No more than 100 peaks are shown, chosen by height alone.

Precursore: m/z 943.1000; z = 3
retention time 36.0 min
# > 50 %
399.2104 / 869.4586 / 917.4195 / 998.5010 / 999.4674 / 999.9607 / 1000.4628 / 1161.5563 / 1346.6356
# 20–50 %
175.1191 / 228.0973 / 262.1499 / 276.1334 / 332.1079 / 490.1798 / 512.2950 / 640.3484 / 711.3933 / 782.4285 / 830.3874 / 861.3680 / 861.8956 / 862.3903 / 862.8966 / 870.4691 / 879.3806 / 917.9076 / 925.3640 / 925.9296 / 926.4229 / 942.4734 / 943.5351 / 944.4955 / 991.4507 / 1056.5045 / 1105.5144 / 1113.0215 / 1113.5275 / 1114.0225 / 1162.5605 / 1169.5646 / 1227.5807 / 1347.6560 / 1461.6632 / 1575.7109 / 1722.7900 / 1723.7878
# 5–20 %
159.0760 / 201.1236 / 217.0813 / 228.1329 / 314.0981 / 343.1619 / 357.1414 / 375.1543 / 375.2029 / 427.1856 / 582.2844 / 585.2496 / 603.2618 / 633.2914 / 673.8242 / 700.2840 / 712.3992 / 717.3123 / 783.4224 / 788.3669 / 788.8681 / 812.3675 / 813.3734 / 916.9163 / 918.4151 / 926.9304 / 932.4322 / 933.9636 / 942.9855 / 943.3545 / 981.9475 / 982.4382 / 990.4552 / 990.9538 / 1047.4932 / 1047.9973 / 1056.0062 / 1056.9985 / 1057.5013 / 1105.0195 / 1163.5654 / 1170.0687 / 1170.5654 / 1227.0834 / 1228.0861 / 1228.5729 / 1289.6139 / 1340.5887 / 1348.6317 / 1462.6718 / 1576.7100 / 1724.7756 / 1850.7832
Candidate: ASSEDLNLFQFNDGQYESAAQLHSR
How sure: 0.99
PTMs: none | Precursor mass error: -2.2 ppm | Bond coverage: 22 of 24 | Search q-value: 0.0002
Interpreted peaks:
- b2, 159.0760
- y1, 175.1191
- SE internal, 217.0813
- b3-H2O, 228.0973
- LN internal, 228.1329
- y2, 262.1499
- FQ internal, 276.1334
- SED-H2O internal, 314.0981
- SED internal, 332.1079
- DLN internal, 343.1619
- b4-H2O, 357.1414
- b4, 375.1543
- NLF internal, 375.2029
- y3, 399.2104
- b5, 490.1798
- y4, 512.2950
- b6-H2O, 585.2496
- b6, 603.2618
- y5, 640.3484
- y12²⁺, 673.8242
- b7-NH3, 700.2840
- y6, 711.3933
- y6 M+1, 712.3992
- b7, 717.3123
- y7, 782.4285
- y14²⁺, 788.3669
- y14²⁺ M+1, 788.8681
- b8-H2O, 812.3675
- b8-NH3, 813.3734
- b8, 830.3874
- y15²⁺, 861.8956
- y15²⁺ M+1, 862.3903
- y15²⁺ M+2, 862.8966
- y8, 869.4586
- y8 M+1, 870.4691
- y16-H2O²⁺, 916.9163
- y16-NH3²⁺, 917.4195
- y16²⁺, 925.9296
- y16²⁺ M+1, 926.4229
- y16²⁺ M+2, 926.9304
- y17-H2O²⁺, 990.4552
- y17-H2O²⁺ M+1, 990.9538
- y17-H2O²⁺ M+2, 991.4507
- y9, 998.5010
- y17²⁺, 999.4674
- y17²⁺ M+1, 999.9607
- y17²⁺ M+2, 1000.4628
- y18-NH3²⁺, 1047.4932
- y18-NH3²⁺ M+1, 1047.9973
- y18²⁺, 1056.0062
- y18²⁺ M+1, 1056.5045
- y18²⁺ M+2, 1056.9985
- y18²⁺ M+3, 1057.5013
- b10, 1105.5144
- y19²⁺, 1113.0215
- y19²⁺ M+1, 1113.5275
- y19²⁺ M+2, 1114.0225
- y10, 1161.5563
- y10 M+1, 1162.5605
- y10 M+2, 1163.5654
- y20²⁺, 1169.5646
- y20²⁺ M+1, 1170.0687
- y20²⁺ M+2, 1170.5654
- y21²⁺, 1227.0834
- y21²⁺ M+1, 1227.5807
- y21²⁺ M+2, 1228.0861
- y11, 1289.6139
- y12, 1346.6356
- b12-H2O, 1348.6317
- y13, 1461.6632
- y13 M+1, 1462.6718
- y14, 1575.7109
- y14 M+1, 1576.7100
- y15, 1722.7900
- y15 M+1, 1723.7878

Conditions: The sample originates from Nicotiana benthamiana. Agroinfiltrated leaves; biotin-labelled proteins enriched on streptavidin beads, or GFP-fusions immunoprecipitated with anti-GFP nanobody beads; on-bead or S-trap trypsin digestion; C18 nanoLC, Q Exactive Plus positive mode, top-10 DDA. Sample conditions: material: leaf; treatment: biotin labelling; time: 30 min; extract: streptavidin enrichment of biotinylated proteins. The peptides come from proteins digested with trypsin. Fragmentation was carried out by HCD.